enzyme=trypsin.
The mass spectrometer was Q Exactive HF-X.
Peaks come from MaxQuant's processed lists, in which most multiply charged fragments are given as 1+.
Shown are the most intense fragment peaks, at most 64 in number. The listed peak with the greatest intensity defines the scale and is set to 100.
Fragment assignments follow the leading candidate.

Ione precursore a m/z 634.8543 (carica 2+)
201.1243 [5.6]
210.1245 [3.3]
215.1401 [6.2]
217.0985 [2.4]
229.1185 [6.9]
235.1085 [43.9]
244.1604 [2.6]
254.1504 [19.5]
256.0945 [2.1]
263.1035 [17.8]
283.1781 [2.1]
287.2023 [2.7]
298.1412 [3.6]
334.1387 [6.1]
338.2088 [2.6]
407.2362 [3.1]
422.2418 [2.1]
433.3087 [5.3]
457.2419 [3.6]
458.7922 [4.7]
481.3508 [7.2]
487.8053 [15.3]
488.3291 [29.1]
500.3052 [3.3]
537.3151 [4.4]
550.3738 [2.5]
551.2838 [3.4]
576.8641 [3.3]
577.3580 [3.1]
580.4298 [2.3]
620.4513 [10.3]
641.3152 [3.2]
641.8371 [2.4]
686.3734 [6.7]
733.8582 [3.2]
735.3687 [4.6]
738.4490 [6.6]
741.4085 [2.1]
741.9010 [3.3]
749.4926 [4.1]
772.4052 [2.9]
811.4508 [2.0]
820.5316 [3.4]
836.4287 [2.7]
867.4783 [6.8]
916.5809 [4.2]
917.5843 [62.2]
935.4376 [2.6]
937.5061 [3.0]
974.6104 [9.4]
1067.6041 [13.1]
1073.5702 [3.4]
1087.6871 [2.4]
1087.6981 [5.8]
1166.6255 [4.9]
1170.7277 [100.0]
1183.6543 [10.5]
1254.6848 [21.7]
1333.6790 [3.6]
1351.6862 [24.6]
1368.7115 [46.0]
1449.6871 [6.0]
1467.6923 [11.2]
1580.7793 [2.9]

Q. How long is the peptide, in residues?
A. It has 11 residues.

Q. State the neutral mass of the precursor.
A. Neutral mass = 2 × (m/z − 1.00728) = 1267.694 Da.

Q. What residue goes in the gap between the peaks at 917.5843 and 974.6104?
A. The gap equals 57.0261 and corresponds to glycine (G), which has a residue mass of 57.0215.

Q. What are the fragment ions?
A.
y4 488.3291
y5 620.4513
y6 749.4926
y7 820.5316
y8 917.5843
y9 974.6104
y9++ 487.8053
y10 1087.6871
b3-H3PO4 254.1504
b5-H3PO4 422.2418
b6-H3PO4 551.2838
int. PAE 298.1412

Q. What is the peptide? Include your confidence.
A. {"T[+79.9663]LGPAEK[+4.0251]PPLR[+6.0201]": "high"}

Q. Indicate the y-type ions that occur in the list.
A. y4, y5, y6, y7, y8, y9 and y10.

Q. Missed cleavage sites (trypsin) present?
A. No missed cleavages.